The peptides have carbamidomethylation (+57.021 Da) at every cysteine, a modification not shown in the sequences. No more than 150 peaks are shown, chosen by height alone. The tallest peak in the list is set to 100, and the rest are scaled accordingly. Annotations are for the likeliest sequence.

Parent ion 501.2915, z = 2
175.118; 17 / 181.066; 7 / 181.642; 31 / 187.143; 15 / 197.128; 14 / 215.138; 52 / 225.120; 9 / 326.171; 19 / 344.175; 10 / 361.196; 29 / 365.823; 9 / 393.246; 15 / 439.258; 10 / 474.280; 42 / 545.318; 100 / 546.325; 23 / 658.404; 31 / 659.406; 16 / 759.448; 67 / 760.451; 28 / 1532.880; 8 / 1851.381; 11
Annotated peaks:
- 175.118: y1
- 361.196: y2
- 474.280: y3
- 545.318: y4
- 658.404: y5
- 759.448: y6
- 225.120: b2-18
- 326.171: b3-18
- 439.258: b4-18
- 215.138: a2
- 546.325: y4 isotope
- 659.406: y5 isotope
- 760.451: y6 isotope
Leading candidate: ELTLAIWR, firm
Modified residues: none; Calculated monoisotopic mass: 1000.5706 Da; Intensity explained: 79%; From protein: Glucan 1,3-beta-glucosidase 2 (EXG2, P52911); Location: 224-231; Order taken from the database: E1-L2

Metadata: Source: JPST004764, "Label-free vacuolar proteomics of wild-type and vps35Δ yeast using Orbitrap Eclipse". Sample source (organism): Saccharomyces cerevisiae. Conditions of this sample: strain: BY4741; material: isolated vacuoles; genotype: vps35 deletion; time: stationary phase. The protease used was trypsin. Mass spectrometer: Orbitrap Eclipse. Fragmentation method: HCD.